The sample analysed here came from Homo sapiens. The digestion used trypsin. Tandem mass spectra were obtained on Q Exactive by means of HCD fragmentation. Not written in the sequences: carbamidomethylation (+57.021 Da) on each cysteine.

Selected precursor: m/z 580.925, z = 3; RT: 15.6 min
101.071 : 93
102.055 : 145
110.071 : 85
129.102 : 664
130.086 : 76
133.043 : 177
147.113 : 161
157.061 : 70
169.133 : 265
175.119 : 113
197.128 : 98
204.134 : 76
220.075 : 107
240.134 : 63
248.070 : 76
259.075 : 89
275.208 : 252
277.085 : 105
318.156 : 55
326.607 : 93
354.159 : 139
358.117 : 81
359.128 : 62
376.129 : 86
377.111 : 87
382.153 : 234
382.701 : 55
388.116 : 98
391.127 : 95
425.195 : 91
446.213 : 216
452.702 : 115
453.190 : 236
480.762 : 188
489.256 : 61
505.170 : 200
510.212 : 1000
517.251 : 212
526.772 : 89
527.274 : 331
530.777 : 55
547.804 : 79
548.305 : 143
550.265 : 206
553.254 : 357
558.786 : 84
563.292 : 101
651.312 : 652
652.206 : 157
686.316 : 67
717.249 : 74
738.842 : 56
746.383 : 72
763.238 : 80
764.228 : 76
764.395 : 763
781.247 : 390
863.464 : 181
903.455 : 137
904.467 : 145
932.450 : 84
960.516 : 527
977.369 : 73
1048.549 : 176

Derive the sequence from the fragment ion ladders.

The neutral mass calculated from the precursor m/z 580.925 and charge 3+ is 1739.753 Da.

y ladder (C-terminus first), start = water + proton (19.018):
y1 147.113: +128.095 = K
y2 275.208: +128.095 = K
y4 550.265: +275.057 = a gap consistent with C(+57.02) + D
y5 651.312: +101.047 = T
y6 764.395: +113.083 = L/I
y7 863.464: +99.069 = V
y8 960.516: +97.052 = P
Difference between MH+ and the last y ion: 780.24 = an unread stretch

b ladder from the N-terminus, baseline proton = 1.007:
b2 248.070: +247.063 = a gap consistent with C(+57.02) + S
b3 376.129: +128.059 = Q
b4 505.170: +129.041 = E
b5 652.206: +147.036 = M(+15.99)
b6 781.247: +129.041 = E
b8 977.369: +196.122 = a gap consistent with P + V

So far the sequence reads (247.063 Da)QEM[Oxidation]EPVLT(275.057 Da)KK, with masses in place of the unread parts. I and L are not distinguished.

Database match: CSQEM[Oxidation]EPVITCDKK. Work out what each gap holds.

C[Carbamidomethyl]S accounts for the 247.063 gap (calc. 247.063).
C[Carbamidomethyl]D accounts for the 275.057 gap (calc. 275.058).
Total: 1739.753 Da calculated, 1739.753 Da from the precursor.

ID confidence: high, 99%
Fragment assignments:
  101.071 imm Q
  102.055 imm E
  129.102 y1-18
  130.086 y1-17
  133.043 a1
  147.113 y1
  169.133 int(PV-28)
  197.128 int(PV)
  220.075 a2
  248.070 b2
  259.075 int(EM[Oxidation]-18)
  275.208 y2
  277.085 int(EM[Oxidation])
  358.117 b3-18
  376.129 b3
  377.111 int(TCD)
  382.701 y6^2
  480.762 y8^2
  505.170 b4
  550.265 y4
  651.312 y5
  652.206 b5
  686.316 int(PVITCD)
  717.249 b6-64
  738.842 y12-17^2
  746.383 y6-18
  763.238 b6-18
  764.228 b6-17
  764.395 y6
  781.247 b6
  863.464 y7
  960.516 y8
  977.369 b8